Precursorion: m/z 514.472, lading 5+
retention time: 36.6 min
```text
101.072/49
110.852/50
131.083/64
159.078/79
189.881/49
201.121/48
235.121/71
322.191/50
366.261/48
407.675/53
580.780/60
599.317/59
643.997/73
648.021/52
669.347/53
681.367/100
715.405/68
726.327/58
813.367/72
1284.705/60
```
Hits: {"GTQAAVLVDRFHIPHISTGDMFR": "60%"}
Precursor neutral mass: 2567.324 Da
Fragment ions:
m/z 322.191: y2
m/z 726.327: y6
m/z 813.367: y7
m/z 580.780: y10++
m/z 159.078: b2
m/z 131.083: a2
m/z 101.072: imm Q

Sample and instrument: organism=Acididesulfobacillus acetoxydans. The sample: strain: DSM 29876; material: cells; medium: anoxic basal medium with glycerol and yeast extract; time: mid-exponential phase; treatment: nitrate as electron acceptor (20 mM nitrate). Protease used: trypsin. Acquired on Orbitrap Exploris 480 with HCD.